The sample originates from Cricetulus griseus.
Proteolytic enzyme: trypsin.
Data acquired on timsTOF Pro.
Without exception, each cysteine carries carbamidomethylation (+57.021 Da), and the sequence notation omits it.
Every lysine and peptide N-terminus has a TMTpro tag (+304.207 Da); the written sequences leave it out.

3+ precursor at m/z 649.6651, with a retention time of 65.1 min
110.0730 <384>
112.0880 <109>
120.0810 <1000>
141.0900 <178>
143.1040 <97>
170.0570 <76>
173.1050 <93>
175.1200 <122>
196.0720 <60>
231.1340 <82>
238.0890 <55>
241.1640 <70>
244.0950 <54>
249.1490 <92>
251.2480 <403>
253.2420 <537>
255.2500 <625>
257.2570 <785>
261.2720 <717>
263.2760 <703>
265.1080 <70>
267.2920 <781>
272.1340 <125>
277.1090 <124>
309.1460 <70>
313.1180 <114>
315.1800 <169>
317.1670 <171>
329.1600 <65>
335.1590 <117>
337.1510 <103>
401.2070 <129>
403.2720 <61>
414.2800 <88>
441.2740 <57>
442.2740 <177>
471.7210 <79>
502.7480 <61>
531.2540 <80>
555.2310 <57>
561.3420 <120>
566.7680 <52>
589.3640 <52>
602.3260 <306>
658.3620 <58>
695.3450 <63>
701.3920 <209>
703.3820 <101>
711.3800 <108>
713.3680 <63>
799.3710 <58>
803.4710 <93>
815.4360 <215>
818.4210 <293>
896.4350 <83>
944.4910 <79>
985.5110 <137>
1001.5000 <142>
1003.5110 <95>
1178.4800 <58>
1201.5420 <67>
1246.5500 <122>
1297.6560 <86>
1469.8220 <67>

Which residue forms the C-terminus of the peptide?
Arginine, i.e. R.

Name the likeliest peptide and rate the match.
HFNDQGENVAEINR
Confidence: 0.90
Competing matches: none close

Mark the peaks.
{"110.07": "immonium H", "112.09": "immonium R-NH3", "120.08": "immonium F", "175.12": "y1", "272.13": "y2-NH3", "414.28": "a1", "442.27": "b1", "561.34": "a2", "566.77": "b7^2", "602.33": "y5", "701.39": "y6", "703.38": "b3", "815.44": "y7", "818.42": "b4", "944.49": "y8", "1001.50": "y9", "1003.51": "b6"}

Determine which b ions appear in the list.
b1, b3, b4, b6 and b7.

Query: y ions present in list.
y1, y5, y6, y7, y8 and y9.